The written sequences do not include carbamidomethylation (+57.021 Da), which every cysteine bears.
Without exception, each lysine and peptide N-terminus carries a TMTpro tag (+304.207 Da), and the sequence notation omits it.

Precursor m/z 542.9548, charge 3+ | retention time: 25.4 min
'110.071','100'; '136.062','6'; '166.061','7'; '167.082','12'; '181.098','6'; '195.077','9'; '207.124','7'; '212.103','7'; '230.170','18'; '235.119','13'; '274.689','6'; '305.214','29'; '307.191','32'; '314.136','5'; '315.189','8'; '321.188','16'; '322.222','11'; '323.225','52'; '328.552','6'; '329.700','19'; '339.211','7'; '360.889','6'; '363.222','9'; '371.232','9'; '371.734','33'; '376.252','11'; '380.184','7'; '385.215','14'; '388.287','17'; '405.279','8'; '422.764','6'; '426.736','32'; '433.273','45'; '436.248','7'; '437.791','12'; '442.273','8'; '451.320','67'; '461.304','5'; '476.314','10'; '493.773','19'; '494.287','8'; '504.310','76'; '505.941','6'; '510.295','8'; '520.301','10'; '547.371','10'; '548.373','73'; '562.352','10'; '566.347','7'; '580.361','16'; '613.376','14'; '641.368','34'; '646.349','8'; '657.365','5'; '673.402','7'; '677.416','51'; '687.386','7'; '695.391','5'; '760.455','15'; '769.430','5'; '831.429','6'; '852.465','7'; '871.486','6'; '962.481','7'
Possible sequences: {"QAHQT[Phospho]PEK": 0.99}
Modified residues: phosphorylation on T5 | Chemical formula: C55[13C]14H114N15[15N]4O23P | Mass error: +0.1 ppm | Explained intensity: 51% | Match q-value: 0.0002 | Protein match: Serine/threonine-protein kinase Nek1 (NEK1, Q96PY6) | Location: 340-347 | Organism: Homo sapiens | Precursor neutral mass: 1625.843 Da | Order not shown by the fragments: none
Peak labels:
110.07 → Imm-H
305.21 → cleaved tag
321.19 → b3^2
339.21 → y3^2
385.22 → b4^2
405.28 → a1
426.74 → b5-H3PO4^2
433.27 → b1
451.32 → y1
476.31 → a2
504.31 → b2
510.30 → precursor-H3PO4^3
562.35 → y2-H2O
580.36 → y2
613.38 → a3
641.37 → b3
677.42 → y3
760.46 → y4-H3PO4
769.43 → b4
852.47 → b5-H3PO4

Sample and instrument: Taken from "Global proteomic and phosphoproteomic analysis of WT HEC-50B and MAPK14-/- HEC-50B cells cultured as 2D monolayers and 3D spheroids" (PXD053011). The sample was taken from Homo sapiens. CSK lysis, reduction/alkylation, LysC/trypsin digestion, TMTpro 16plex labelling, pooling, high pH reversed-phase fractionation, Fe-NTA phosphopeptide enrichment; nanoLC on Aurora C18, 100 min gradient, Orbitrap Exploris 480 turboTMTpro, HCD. Recorded for this sample: strain: HEC-50B; material: cells; time: 12 days culture; extract: phosphopeptides (Fe-NTA enrichment); mixed conditions: wild type and MAPK14 knockout, 2D monolayer and 3D spheroid; fraction: 4. The digest was prepared with trypsin. Spectra were recorded on Orbitrap Exploris 480 using HCD fragmentation.